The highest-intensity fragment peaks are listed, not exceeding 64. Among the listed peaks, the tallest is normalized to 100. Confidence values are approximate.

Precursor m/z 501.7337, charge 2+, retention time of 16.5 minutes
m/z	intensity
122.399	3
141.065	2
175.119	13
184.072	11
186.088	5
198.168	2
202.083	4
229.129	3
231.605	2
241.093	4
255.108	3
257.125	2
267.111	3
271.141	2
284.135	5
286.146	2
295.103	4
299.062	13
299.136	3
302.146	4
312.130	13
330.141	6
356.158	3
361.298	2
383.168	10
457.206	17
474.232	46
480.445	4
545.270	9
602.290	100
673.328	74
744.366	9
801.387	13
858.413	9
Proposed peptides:
  GSGGAAGAP(ox)GER | medium
Peak identities:
| m/z | ion |
|---|---|
| 175.119 | y1 |
| 184.072 | b3-H2O |
| 186.088 | GGA internal |
| 202.083 | b3 |
| 241.093 | b4-H2O |
| 257.125 | GGAA internal |
| 271.141 | AAGA internal |
| 299.136 | GAP(ox)G internal |
| 302.146 | a5 |
| 312.130 | b5-H2O |
| 330.141 | b5 |
| 383.168 | b6-H2O |
| 457.206 | y4-NH3 |
| 474.232 | y4 |
| 545.270 | y5 |
| 602.290 | y6 |
| 673.328 | y7 |
| 744.366 | y8 |
| 801.387 | y9 |
| 858.413 | y10 |

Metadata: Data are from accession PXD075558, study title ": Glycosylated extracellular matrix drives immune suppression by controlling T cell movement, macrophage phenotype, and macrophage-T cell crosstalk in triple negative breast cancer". Source organism: Homo sapiens. Protease for the digest: trypsin. For these measurements the instrument was Q Exactive.